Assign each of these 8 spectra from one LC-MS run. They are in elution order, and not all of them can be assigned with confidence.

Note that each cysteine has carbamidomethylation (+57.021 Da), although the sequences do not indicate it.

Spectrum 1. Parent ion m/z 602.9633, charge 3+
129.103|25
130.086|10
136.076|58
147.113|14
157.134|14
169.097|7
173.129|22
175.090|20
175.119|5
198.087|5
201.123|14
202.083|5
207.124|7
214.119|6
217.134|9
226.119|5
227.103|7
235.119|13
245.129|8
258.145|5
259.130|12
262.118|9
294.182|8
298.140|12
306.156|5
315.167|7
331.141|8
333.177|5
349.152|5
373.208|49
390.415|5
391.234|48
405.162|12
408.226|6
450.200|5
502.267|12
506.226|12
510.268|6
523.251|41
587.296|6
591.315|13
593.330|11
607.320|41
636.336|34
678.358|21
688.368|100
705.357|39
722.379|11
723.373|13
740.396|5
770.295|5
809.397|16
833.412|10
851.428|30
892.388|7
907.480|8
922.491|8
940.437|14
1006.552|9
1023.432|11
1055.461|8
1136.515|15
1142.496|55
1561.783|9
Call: MSHVSTGGGASLEFLEGK
ID confidence: high
Molecular formula: C77H123N21O27S
Calculated mass: 1805.8618 Da
Share of listed intensity explained: 9%
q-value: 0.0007
Order not fixed by the main ion series: M1-A10, S11-L12, F14-L15, E16-G17
Marked peaks: 129.103: y(1)-H2O, 130.086: y(1)-NH3, 147.113: y(1), 315.167: y(3)-H2O, 333.177: y(3), 593.330: y(5), 722.379: y(6), 922.491: y(8)
Another precursor seems to contribute: MAFNSISDMMAPHPEK (3+), giving 373.208: y(3), 510.268: y(4), 607.320: y(5), 678.358: y(6), 809.397: y(7), 940.437: y(8), 1055.461: y(9), 1142.496: y(10)

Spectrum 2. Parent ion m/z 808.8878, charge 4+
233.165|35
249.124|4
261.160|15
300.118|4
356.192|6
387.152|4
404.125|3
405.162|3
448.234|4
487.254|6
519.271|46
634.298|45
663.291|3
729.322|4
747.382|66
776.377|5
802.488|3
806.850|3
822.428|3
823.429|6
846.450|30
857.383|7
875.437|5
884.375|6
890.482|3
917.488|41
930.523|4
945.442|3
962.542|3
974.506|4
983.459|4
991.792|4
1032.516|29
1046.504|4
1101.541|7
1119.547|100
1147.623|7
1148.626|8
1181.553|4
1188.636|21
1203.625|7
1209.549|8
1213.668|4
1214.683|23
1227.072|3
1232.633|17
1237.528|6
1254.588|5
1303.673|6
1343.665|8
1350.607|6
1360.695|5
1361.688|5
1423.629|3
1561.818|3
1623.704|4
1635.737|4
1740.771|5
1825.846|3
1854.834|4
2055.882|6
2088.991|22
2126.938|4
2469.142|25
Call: IFTSESVGEGHPDKLCDQISDAVLDACLR
ID confidence: moderate
Competing matches: LFTSESVGEGHPDKLCDQISDAVLDACLR - very low
I/L variants: identical fragment masses.
Marked peaks under the best match: 233.165: a(2), 249.124: internal FT, 261.160: b(2), 404.125: internal CDQ, 405.162: internal TSES, 448.234: y(3), 519.271: y(4), 634.298: y(5), 729.322: internal PDKLCD, 747.382: y(6), 846.450: y(7), 917.488: y(8), 1032.516: y(9), 1101.541: y(10)-H2O, 1119.547: y(10), 1232.633: y(11), 1343.665: y(12)-NH3, 1360.695: y(12), 1361.688: y(12) M+1, 1635.737: y(14), 1854.834: b(17)-H2O, 2088.991: y(18), 2469.142: y(22)
Another precursor seems to contribute: NAEVDIVVIAACGER (2+), giving 663.291: y(6), 776.377: y(7), 875.437: y(8), 974.506: y(9)

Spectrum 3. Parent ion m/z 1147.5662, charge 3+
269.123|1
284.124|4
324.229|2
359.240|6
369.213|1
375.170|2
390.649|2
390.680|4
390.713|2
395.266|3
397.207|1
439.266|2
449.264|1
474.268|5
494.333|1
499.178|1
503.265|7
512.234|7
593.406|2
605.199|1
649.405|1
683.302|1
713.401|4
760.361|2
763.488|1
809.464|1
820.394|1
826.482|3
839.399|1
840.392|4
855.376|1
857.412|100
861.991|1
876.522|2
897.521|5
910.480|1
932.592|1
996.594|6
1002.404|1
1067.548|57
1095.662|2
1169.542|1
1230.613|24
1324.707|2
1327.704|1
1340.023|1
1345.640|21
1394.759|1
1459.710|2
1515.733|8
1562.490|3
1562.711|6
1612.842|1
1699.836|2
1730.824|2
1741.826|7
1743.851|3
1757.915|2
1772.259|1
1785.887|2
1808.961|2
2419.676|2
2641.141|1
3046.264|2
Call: KM[+15.9949]NIPIIAVVDTNCNPEGIDYPIPGNDDAIR
ID confidence: very high
Molecular formula: C148H238N40O50S2
Calculated mass: 3439.6752 Da
Share of listed intensity explained: 84%
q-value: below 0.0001
Protein: Small ribosomal subunit protein uS2 (rpsB, A0A0B7GX46)
Position in protein: 178-208
Order not fixed by the main ion series: K1-I4, P5-I6, D11-N15, P16-E17, G18-I19, P22-I23, G25-D27, A29-R31
Marked peaks: 269.123: internal PGN, 284.124: internal PEG, 324.229: internal IPI, 359.240: y(3), 375.170: internal M[+15.9949]NI, 395.266: internal PIIA, 397.207: internal PEGI, 439.266: b(4)-CH4SO, 449.264: b(8)++, 474.268: y(4), 494.333: internal PIIAV, 499.178: internal PGNDD, 503.265: b(4), 512.234: internal PEGID, 593.406: internal PIIAVV, 649.405: b(6)-CH4SO, 713.401: b(6), 760.361: y(7), 809.464: b(7)-NH3, 826.482: b(7), 839.399: y(8)-H2O, 840.392: y(8)-NH3, 857.412: y(8), 897.521: b(8), 932.592: b(9)-CH4SO, 996.594: b(9), 1067.548: y(10), 1095.662: b(10), 1230.613: y(11), 1345.640: y(12), 1515.733: y(14), 1699.836: b(15), 1741.826: y(16)

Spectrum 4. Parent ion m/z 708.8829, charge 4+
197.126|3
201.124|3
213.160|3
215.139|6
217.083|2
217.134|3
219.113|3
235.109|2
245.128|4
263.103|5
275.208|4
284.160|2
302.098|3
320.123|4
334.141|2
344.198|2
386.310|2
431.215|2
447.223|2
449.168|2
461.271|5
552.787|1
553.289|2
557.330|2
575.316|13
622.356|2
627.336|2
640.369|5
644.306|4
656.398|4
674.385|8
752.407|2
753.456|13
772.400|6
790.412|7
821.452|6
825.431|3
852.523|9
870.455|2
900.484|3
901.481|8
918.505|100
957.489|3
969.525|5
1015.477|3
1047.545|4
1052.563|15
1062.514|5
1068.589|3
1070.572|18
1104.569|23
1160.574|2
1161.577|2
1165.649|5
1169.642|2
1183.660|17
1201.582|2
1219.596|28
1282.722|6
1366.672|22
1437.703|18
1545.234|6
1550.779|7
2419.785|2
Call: ITSEPVKDLSLVLAFDGEPFVNGEKK
ID confidence: very high
Molecular formula: C129H206N30O41
Calculated mass: 2831.4957 Da
Share of listed intensity explained: 82%
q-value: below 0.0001
Order not fixed by the main ion series: I1-T2, S3-E4, P5-V6, K7-D8, L9-S10, G23-E24
Marked peaks: 197.126: b(2)-H2O, 201.124: internal LS, 213.160: internal LV, 215.139: b(2), 217.083: internal SE, 217.134: internal PF-CO, 219.113: internal AF, 235.109: internal FD-CO, 245.128: internal PF, 263.103: internal FD, 275.208: y(2), 284.160: b(3)-H2O, 302.098: internal DGE, 320.123: internal FDG, 334.141: internal AFD, 344.198: internal PFV, 431.215: b(4), 447.223: internal LAFD, 449.168: internal FDGE, 461.271: y(4), 552.787: y(10)++, 575.316: y(5), 627.336: b(6), 640.369: internal PVKDLS, 644.306: internal PFVNGE, 674.385: y(6), 821.452: y(7), 825.431: y(15)++, 870.455: b(8), 901.481: y(8)-NH3, 918.505: y(8), 1047.545: y(9), 1052.563: b(10)-H2O, 1070.572: b(10), 1104.569: y(10), 1165.649: b(11)-H2O, 1183.660: b(11), 1201.582: y(11)-H2O, 1219.596: y(11), 1282.722: b(12), 1366.672: y(12), 1437.703: y(13), 1550.779: y(14)

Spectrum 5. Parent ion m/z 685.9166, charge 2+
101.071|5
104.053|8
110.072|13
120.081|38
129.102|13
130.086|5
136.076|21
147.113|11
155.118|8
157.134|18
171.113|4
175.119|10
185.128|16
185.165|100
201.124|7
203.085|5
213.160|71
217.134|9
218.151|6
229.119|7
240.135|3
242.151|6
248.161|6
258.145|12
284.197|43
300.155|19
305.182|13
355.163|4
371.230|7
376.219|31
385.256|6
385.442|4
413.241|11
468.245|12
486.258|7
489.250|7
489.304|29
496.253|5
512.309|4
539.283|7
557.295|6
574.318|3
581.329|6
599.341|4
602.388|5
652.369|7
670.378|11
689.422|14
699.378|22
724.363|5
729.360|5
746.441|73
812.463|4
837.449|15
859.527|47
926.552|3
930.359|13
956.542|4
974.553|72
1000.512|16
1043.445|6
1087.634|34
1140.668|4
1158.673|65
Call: VIALDLGSIIAGTK
ID confidence: very high
Molecular formula: C62H111N15O19
Calculated mass: 1369.8181 Da
Share of listed intensity explained: 72%
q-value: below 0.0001
Order not fixed by the main ion series: V1-I2
Marked peaks: 129.102: y(1)-H2O, 130.086: y(1)-NH3, 147.113: y(1), 157.134: internal IA-CO, 171.113: internal LG, 185.128: internal IA, 185.165: a(2), 201.124: internal SI, 213.160: b(2), 229.119: internal LD, 240.135: internal LGS-H2O, 242.151: internal IAG, 248.161: y(2), 258.145: internal LGS, 284.197: b(3), 300.155: internal ALD, 305.182: y(3), 371.230: internal LGSI, 376.219: y(4), 413.241: internal IALD, 489.304: y(5), 512.309: b(5), 602.388: y(6), 689.422: y(7), 746.441: y(8), 859.527: y(9), 956.542: y(10)-H2O, 974.553: y(10), 1087.634: y(11), 1140.668: y(12)-H2O, 1158.673: y(12)

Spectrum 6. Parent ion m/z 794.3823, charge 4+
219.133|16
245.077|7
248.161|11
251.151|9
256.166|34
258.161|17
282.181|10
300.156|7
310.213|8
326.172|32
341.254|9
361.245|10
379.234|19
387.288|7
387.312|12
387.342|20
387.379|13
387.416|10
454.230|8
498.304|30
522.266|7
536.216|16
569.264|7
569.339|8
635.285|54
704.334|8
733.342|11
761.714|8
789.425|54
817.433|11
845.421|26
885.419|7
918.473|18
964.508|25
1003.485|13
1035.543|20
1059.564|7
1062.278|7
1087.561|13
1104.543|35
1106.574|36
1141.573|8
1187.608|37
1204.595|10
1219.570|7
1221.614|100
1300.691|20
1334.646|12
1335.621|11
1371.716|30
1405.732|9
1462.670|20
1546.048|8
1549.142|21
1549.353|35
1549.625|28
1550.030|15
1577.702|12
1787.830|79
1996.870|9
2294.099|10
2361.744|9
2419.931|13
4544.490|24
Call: WVDAYPIVSIEDPLDQNDWEGYAHITK
ID confidence: high
Molecular formula: C146H208N34O46
Calculated mass: 3173.4982 Da
Share of listed intensity explained: 28%
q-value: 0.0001
Protein: Enolase (eno, A0AAE6M6D2)
Position in protein: 279-305
Order not fixed by the main ion series: W1-Y5, P6-I7, V8-N17, G21-Y22, T26-K27
Marked peaks: 248.161: y(2), 258.161: a(2), 310.213: internal PIV, 326.172: internal DPL, 361.245: y(3), 454.230: internal PLDQ, 498.304: y(4), 536.216: internal WEGY, 569.339: y(5), 635.285: b(5), 789.425: y(7), 845.421: b(7), 885.419: y(15)-NH3++, 918.473: y(8), 1104.543: y(9), 1219.570: y(10)

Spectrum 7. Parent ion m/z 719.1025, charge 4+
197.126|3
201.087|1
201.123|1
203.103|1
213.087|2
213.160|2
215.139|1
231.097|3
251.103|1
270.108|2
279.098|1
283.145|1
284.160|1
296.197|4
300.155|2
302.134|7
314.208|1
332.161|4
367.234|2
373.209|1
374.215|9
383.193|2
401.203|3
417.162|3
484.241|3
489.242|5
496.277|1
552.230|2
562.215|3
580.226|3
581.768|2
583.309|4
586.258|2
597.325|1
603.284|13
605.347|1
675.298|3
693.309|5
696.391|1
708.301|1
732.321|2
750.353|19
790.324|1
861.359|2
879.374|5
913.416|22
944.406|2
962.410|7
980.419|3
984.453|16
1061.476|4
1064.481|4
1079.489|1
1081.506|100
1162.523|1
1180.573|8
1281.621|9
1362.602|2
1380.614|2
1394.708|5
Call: TAEDYLGETVTEAVITVPAYFNDAQR
ID confidence: very high
Molecular formula: C127H193N31O45
Calculated mass: 2872.3767 Da
Share of listed intensity explained: 91%
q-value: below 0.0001
Order not fixed by the main ion series: T1-E3, G7-E8, T11-A13, A24-R26
Marked peaks: 201.087: internal AE, 201.123: internal TV, 203.103: internal ET-CO, 213.087: internal ET-H2O, 213.160: internal VI, 215.139: internal IT, 231.097: internal ET, 251.103: internal DY-CO, 279.098: internal DY, 296.197: internal VIT-H2O, 300.155: internal LGE, 302.134: b(3), 314.208: internal VIT, 332.161: internal PAY, 374.215: y(3), 401.203: internal LGET, 417.162: b(4), 489.242: y(4), 552.230: a(5), 562.215: b(5)-H2O, 580.226: b(5), 586.258: y(5)-NH3, 603.284: y(5), 675.298: b(6)-H2O, 693.309: b(6), 708.301: internal PAYFND, 732.321: b(7)-H2O, 750.353: y(6), 861.359: b(8)-H2O, 879.374: b(8), 913.416: y(7), 962.410: b(9)-H2O, 980.419: b(9), 984.453: y(8), 1061.476: b(10)-H2O, 1064.481: y(9)-NH3, 1079.489: b(10), 1081.506: y(9), 1162.523: b(11)-H2O, 1180.573: y(10), 1281.621: y(11), 1362.602: b(13)-H2O, 1380.614: b(13), 1394.708: y(12)

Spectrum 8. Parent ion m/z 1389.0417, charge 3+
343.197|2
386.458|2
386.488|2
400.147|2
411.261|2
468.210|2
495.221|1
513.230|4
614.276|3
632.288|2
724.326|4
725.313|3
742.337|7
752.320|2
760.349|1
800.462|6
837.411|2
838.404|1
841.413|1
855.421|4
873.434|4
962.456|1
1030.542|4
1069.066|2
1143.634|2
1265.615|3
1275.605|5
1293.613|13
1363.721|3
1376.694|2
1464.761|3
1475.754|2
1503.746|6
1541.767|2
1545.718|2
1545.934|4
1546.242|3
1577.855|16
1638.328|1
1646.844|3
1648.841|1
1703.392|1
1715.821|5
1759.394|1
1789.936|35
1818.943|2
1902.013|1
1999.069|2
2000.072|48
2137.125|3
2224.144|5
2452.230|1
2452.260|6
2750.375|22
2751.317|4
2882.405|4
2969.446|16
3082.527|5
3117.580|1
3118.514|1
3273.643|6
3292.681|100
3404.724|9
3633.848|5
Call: GSEGSITQIPILSMPSDDISHPIPDLTGYITEGQIVLDR
ID confidence: high
Molecular formula: C182H294N46O63S
Calculated mass: 4164.0937 Da
Share of listed intensity explained: 71%
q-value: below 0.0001
Protein: V-type ATP synthase beta chain (atpB, A0A0B7GQB5)
Position in protein: 294-332
Order not fixed by the main ion series: G1-T7, P10-I11, M14-D17, D18-I19, P22-I23, P24-D25, G28-Y29, T31-E32, G33-R39
Marked peaks: 343.197: internal ITQ, 400.147: b(5)-H2O, 411.261: internal PILS, 513.230: b(6)-H2O, 614.276: b(7)-H2O, 632.288: b(7), 742.337: b(8)-H2O, 760.349: b(8), 800.462: y(7), 855.421: b(9)-H2O, 873.434: b(9), 1030.542: y(9), 1069.066: y(19)++, 1143.634: y(10), 1363.721: y(12), 1464.761: y(13), 1541.767: y(28)++, 1577.855: y(14), 1638.328: y(30)-NH3++, 1646.844: y(30)++, 1703.392: y(31)++, 1789.936: y(16), 2000.072: y(18), 2137.125: y(19), 2224.144: y(20), 2452.260: y(22), 2882.405: y(26), 2969.446: y(27), 3082.527: y(28), 3117.580: b(30)-H2O, 3118.514: b(30)-NH3, 3292.681: y(30)

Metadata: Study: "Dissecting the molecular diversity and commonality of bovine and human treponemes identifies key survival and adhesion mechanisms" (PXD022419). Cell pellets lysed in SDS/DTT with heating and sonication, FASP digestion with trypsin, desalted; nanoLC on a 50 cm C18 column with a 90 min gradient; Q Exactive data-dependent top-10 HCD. The sample: organism: Treponema phagedenis; material: cell pellet. Digestion: trypsin. MS instrument: Q Exactive.